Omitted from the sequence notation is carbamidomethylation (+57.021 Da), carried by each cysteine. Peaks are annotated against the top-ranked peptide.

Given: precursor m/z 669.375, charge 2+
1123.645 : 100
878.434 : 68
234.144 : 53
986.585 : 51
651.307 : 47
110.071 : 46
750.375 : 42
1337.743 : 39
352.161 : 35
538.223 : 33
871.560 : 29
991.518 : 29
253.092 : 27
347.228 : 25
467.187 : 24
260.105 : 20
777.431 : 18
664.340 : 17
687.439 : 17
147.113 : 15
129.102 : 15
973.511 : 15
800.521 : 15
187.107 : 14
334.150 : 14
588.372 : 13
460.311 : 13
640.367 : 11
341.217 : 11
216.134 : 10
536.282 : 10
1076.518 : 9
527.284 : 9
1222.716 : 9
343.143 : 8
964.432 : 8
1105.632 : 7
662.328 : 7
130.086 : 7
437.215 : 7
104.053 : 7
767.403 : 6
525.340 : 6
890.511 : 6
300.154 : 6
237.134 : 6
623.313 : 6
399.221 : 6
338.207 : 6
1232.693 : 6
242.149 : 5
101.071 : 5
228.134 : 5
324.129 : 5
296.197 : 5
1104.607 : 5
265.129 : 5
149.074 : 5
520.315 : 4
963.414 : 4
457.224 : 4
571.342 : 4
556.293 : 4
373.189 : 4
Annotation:
y1: 147.113
y2: 234.144
y3: 347.228
y4: 460.311
y5: 588.372
y6: 687.439
y7: 800.521
y8: 871.560
y9: 986.585
y10: 1123.645
y11: 1222.716
b3: 352.161
b4: 467.187
b5: 538.223
b6: 651.307
b7: 750.375
b8: 878.434
b9: 991.518
b10: 1104.607
y1-H2O: 129.102
y1-NH3: 130.086
y2-H2O: 216.134
y5-NH3: 571.342
y10-H2O: 1105.632
b3-H2O: 334.150
b9-H2O: 973.511
a2: 187.107
a6: 623.313
precursor: 1337.743
int. VQ: 228.134
int. VH: 237.134
int. QI: 242.149
int. HD: 253.092
int. DAL: 300.154
int. HDA: 324.129
int. LVQ: 341.217
int. DALV: 399.221
int. HDAL: 437.215
immonium Q: 101.071
immonium H: 110.071
Candidates, best first:
1. DVHDALVQIISK	confident
PTMs: none; Elemental formula: C59H100N16O19; Calculated monoisotopic mass: 1336.7351 Da; Share of listed intensity explained: 82%; Cleavages seen: 11 of 11; Observed mass: 1336.735 Da; Order not shown by the fragments: none

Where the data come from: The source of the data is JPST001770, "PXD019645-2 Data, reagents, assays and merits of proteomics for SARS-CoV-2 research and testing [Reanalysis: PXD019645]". The protease used was trypsin. Which instrument? Orbitrap Fusion Lumos.